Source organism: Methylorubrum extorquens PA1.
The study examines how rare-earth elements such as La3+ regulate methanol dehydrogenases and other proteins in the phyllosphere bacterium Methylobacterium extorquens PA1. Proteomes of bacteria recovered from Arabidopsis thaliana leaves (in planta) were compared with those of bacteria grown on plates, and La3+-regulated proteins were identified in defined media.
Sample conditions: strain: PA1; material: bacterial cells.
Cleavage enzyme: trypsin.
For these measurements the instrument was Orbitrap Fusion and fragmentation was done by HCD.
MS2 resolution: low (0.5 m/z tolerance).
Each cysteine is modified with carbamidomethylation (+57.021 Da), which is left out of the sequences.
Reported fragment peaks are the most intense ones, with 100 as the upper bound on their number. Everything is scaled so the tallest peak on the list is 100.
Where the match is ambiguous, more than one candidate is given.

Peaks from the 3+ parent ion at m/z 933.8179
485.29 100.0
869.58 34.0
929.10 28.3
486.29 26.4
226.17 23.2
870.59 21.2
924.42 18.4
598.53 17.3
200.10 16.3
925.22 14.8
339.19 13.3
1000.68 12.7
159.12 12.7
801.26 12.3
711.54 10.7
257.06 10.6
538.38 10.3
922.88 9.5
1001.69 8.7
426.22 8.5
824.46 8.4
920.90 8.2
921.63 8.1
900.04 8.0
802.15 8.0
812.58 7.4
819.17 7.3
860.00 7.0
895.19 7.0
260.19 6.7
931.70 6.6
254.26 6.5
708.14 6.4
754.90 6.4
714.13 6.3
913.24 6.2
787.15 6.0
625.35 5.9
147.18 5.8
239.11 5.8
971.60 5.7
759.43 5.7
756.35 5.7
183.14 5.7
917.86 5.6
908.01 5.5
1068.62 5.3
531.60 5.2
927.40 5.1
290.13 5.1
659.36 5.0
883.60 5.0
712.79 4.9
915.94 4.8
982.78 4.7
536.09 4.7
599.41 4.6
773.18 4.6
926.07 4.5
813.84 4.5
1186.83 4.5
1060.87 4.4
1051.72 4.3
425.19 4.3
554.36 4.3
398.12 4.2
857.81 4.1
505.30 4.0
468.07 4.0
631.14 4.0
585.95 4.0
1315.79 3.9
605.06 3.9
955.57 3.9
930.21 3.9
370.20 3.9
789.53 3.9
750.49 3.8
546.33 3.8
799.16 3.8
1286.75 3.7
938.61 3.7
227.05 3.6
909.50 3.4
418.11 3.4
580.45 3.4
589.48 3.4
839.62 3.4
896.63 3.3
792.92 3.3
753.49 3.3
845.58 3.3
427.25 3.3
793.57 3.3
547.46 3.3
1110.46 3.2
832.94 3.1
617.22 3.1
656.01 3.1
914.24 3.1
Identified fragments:
- y1, 147.18
- y2, 260.19
- y4, 485.29
- y5, 598.53
- y6, 711.54
- y7, 812.58
- y8, 869.58
- y9, 1000.68
- y10, 1186.83
- y16++, 922.88
- b2, 200.10
- b4, 425.19
- b5, 538.38
- b6, 625.35
- b7, 753.49
- b8, 824.46
- b9, 955.57
- b10, 1068.62
- y5-H2O, 580.45
- b2-NH3, 183.14
- Imm-W, 159.12
- y4 isotope, 486.29
- y5 isotope, 599.41
- y8 isotope, 870.59
- y9 isotope, 1001.69
Potential peptides:
  AQPQLSQAMLTGMQQWMGTLLPQLK (prob. 99%)
Mods: none
Formula: C123H203N33O35S3
Mass error: +1.3 ppm
Intensity explained: 44%
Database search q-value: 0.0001
Observed mass: 2798.432 Da
Residues whose order the peaks leave open: A1-Q2, P3-Q4, T11-Q15, P22-Q23